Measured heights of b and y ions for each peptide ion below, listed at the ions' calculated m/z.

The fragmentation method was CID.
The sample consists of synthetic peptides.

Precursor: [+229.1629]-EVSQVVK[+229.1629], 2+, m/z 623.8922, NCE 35
    351.739 / 20 [y4^2+]
    359.213 / 929 [b1]
    376.276 / 999 [y1]
    444.789 / 20 [y6^2+]
    458.281 / 589 [b2]
    475.344 / 709 [y2]
    545.313 / 400 [b3]
    574.413 / 529 [y3]
    673.372 / 310 [b4]
    702.471 / 160 [y4]
    772.440 / 350 [b5]
    789.503 / 370 [y5]
    871.509 / 240 [b6]
    888.572 / 250 [y6]

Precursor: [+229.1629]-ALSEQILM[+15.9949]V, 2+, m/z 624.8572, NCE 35
    265.122 / 416 [y2]
    378.206 / 333 [y3]
    414.291 / 83 [b2]
    491.290 / 83 [y4]
    758.425 / 167 [b5]
    871.509 / 708 [b6]
    984.593 / 999 [b7]

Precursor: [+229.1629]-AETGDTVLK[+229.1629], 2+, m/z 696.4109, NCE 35
    301.207 / 140 [b1]
    345.242 / 10 [y4^2+]
    376.276 / 460 [y1]
    402.755 / 20 [y5^2+]
    430.250 / 380 [b2]
    431.266 / 20 [y6^2+]
    481.790 / 10 [y7^2+]
    489.360 / 350 [y2]
    531.298 / 130 [b3]
    546.311 / 40 [y8^2+]
    588.319 / 220 [b4]
    689.476 / 999 [y4]
    703.346 / 539 [b5]
    804.394 / 200 [b6]
    861.524 / 200 [y6]
    903.462 / 250 [b7]
    962.572 / 430 [y7]
    1016.546 / 350 [b8]
    1091.615 / 230 [y8]

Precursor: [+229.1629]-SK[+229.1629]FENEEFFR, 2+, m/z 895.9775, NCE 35
    421.196 / 10 [y6^2+]
    469.256 / 360 [y3]
    485.717 / 70 [y7^2+]
    532.811 / 60 [b5^2+]
    559.251 / 40 [y8^2+]
    598.298 / 480 [y4]
    661.853 / 529 [b7^2+]
    674.460 / 200 [b2]
    727.341 / 230 [y5]
    735.387 / 410 [b8^2+]
    737.880 / 190 [y9^2+]
    808.922 / 360 [b9^2+]
    841.384 / 999 [y6]
    950.571 / 679 [b4]
    970.427 / 160 [y7]
    1064.614 / 190 [b5]
    1117.495 / 320 [y8]
    1193.657 / 689 [b6]
    1322.699 / 420 [b7]
    1469.768 / 70 [b8]
    1474.753 / 120 [y9]
    1616.836 / 260 [b9]

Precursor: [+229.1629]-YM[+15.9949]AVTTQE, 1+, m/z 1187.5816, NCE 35
    393.234 / 170 [b1]
    540.269 / 190 [b2]
    611.306 / 290 [b3]
    648.320 / 20 [y6]
    710.374 / 999 [b4]
    795.355 / 40 [y7]
    811.422 / 559 [b5]
    912.470 / 559 [b6]
    1040.528 / 929 [b7]

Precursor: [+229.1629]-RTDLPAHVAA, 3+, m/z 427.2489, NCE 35
    161.092 / 24 [y2]
    260.160 / 24 [y3]
    301.677 / 171 [b3^2+]
    358.219 / 24 [b4^2+]
    397.219 / 24 [y4]
    406.745 / 24 [b5^2+]
    442.264 / 98 [b6^2+]
    510.793 / 999 [b7^2+]
    560.327 / 195 [b8^2+]
    565.309 / 12 [y6]
    595.846 / 12 [b9^2+]
    678.393 / 24 [y7]

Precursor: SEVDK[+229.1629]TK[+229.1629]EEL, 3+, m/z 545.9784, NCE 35
    217.082 / 156 [b2]
    316.150 / 31 [b3]
    390.187 / 125 [y3]
    394.721 / 156 [b5^2+]
    424.750 / 94 [y5^2+]
    431.177 / 94 [b4]
    445.245 / 125 [b6^2+]
    603.379 / 156 [y6^2+]
    623.874 / 999 [b7^2+]
    660.892 / 343 [y7^2+]
    688.395 / 874 [b8^2+]
    710.427 / 406 [y8^2+]
    747.445 / 125 [y4]
    752.917 / 219 [b9^2+]
    788.435 / 31 [b5]
    848.493 / 125 [y5]

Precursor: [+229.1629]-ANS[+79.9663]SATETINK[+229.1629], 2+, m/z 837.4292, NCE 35
    301.207 / 150 [b1]
    376.276 / 759 [y1]
    415.250 / 140 [b2]
    417.250 / 30 [y5^2+]
    467.774 / 30 [y6^2+]
    490.319 / 360 [y2]
    503.293 / 80 [y7^2+]
    546.809 / 70 [y8^2+]
    582.249 / 20 [b3]
    603.403 / 699 [y3]
    630.308 / 130 [y9^2+]
    669.281 / 60 [b4]
    687.329 / 120 [y10^2+]
    704.450 / 639 [y4]
    740.318 / 350 [b5]
    841.365 / 30 [b6]
    934.541 / 370 [y6]
    970.408 / 210 [b7]
    1005.578 / 260 [y7]
    1071.456 / 50 [b8]
    1092.610 / 999 [y8]
    1184.540 / 100 [b9]
    1259.608 / 70 [y9]
    1298.583 / 200 [b10]
    1373.651 / 40 [y10]